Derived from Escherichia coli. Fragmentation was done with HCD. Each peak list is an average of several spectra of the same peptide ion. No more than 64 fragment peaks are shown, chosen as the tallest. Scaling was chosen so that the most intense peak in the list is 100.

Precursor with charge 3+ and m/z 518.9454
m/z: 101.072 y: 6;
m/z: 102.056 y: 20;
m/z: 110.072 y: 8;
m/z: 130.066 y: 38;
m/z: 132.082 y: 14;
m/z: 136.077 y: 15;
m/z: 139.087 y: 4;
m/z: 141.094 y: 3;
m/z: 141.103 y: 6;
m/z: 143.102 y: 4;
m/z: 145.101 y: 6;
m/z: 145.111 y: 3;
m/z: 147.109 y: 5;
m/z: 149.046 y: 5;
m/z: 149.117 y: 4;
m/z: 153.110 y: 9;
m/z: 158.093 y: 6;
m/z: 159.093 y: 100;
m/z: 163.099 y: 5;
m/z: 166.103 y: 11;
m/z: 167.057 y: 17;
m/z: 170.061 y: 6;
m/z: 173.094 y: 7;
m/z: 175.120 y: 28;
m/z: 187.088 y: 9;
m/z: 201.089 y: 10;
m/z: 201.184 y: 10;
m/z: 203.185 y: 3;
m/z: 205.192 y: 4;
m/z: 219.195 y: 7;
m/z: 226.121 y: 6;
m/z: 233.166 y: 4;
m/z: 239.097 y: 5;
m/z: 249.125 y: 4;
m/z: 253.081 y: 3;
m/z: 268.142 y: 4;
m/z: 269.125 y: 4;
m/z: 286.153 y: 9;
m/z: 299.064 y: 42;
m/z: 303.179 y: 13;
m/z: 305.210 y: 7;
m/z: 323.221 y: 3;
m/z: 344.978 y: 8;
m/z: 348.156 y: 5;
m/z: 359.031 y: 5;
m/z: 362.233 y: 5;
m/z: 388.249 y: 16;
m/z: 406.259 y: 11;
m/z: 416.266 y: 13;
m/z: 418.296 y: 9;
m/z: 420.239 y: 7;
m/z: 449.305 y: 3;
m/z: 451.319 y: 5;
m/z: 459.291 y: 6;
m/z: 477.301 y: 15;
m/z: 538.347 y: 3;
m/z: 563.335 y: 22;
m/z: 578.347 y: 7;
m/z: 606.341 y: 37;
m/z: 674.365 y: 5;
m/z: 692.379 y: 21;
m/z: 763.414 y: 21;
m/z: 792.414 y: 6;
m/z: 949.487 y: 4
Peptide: [iTRAQ8plex]-TAEWAEFLQR
Match probability: 0.99
Modifications: an iTRAQ 8-plex tag on the N-terminus
Calculated monoisotopic mass: 1553.8145 Da
Bonds covered: 9 of 9
Source protein: Lipopolysaccharide assembly protein B (lapB, P0AB58)
Order not shown by the fragments: none
Peaks accounted for: 101.072 [immonium Q] | 102.056 [immonium E] | 158.093 [y(1)-NH3] | 159.093 [immonium W] | 173.094 [int. AE-CO] | 175.120 [y(1)] | 201.089 [int. AE] | 286.153 [y(2)-NH3] | 303.179 [y(2)] | 305.210 [intact tag] | 348.156 [int. AEF] | 406.259 [b(1)] | 416.266 [y(3)] | 449.305 [a(2)] | 459.291 [b(2)-H2O] | 477.301 [b(2)] | 563.335 [y(4)] | 578.347 [a(3)] | 606.341 [b(3)] | 674.365 [y(5)-H2O] | 692.379 [y(5)] | 763.414 [y(6)] | 792.414 [b(4)] | 949.487 [y(7)]